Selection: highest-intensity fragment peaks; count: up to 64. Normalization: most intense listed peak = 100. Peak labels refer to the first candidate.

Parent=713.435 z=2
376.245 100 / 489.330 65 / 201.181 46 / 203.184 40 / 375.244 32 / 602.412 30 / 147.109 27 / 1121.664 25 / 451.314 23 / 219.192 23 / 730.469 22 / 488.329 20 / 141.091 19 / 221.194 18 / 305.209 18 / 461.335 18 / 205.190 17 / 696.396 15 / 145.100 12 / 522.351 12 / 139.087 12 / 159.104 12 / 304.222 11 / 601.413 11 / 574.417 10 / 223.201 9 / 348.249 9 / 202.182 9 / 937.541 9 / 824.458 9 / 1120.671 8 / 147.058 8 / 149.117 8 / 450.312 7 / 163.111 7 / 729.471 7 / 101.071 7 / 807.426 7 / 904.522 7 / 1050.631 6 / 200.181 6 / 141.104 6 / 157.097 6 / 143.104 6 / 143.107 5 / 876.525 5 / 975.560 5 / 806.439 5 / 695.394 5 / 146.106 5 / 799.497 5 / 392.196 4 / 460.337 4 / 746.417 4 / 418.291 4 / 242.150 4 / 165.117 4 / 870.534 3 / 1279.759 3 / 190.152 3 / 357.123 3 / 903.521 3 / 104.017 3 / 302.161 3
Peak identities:
451.31: y1
522.35: y2
696.40: y3
824.46: y4
937.54: y5
1050.63: y6
376.25: b1
489.33: b2
602.41: b3
730.47: b4
904.52: b5
975.56: b6
806.44: y4-H2O
807.43: y4-NH3
348.25: a1
461.34: a2
574.42: a3
876.53: a5
242.15: int IQ
101.07: Imm-Q
305.21: whole tag
Best candidate: [+304.2054]-ALIQC[+71.0371]AK[+304.2054]
Est. probability: 90%
Other contenders: none
Mods: an iTRAQ 8-plex tag on the N-terminus, propionamide on C5 and an iTRAQ 8-plex tag on K7
Molecular formula: C49[13C]14H112N16[15N]2O16S
Calculated mass: 1424.8635 Da
Explained intensity: 45%
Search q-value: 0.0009
Order not fixed by the main ion series: none

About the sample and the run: The sample originates from Capra hircus. Conditions of this sample: strain: Anhui white goat; material: ovary; itraq mix: prepubertal and pubertal ovaries. enzyme=trypsin. The instrument used was Q Exactive HF.